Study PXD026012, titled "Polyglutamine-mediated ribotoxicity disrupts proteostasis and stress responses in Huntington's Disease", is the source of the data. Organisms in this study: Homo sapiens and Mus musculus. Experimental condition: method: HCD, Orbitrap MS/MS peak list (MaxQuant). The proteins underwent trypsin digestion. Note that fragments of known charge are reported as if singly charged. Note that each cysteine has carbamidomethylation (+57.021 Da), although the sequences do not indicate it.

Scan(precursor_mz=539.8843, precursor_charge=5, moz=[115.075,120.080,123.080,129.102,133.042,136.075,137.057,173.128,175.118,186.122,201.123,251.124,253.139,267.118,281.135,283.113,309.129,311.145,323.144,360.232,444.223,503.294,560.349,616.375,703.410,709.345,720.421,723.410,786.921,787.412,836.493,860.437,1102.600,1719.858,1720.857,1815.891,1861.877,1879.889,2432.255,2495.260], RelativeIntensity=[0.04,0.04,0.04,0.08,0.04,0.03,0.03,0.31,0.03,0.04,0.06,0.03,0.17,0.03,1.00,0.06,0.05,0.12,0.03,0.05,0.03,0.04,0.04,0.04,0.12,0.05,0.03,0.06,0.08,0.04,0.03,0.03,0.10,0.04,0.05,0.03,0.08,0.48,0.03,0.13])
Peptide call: SLGKFGIICM(ox)EDLIHEIYTVGKR
Conf.: high, 99%
PTMs: oxidation on M10
Molecular formula: C120H195N31O35S2
Error: -0.8 ppm
Matched intensity: 50%
Cleavages seen: 11 of 22
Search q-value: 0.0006
Source protein: Large ribosomal subunit protein uL30 (Rpl7, P14148)
Protein positions: 200-222
Protein's organism: Mus musculus
Stretches of unproven order: S1-L2, G3-I7, E11-I14, H15-E16, T19-V20, G21-K22
Fragment assignments: 120.080 is imm. F; 133.042 is imm. C(cam); 136.075 is imm. Y; 173.128 is a2; 175.118 is y1; 186.122 is GK internal; 201.123 is b2; 360.232 is y3; 444.223 is GIIC internal; 560.349 is y5; 703.410 is b7; 723.410 is y6; 786.921 is y13++; 836.493 is y7; 860.437 is y14++; 1102.600 is y9; 1719.858 is y14; 1720.857 is y14 isotope; 1815.891 is y15-CH4SO; 1861.877 is y15-H2O; 1879.889 is y15; 2495.260 is y21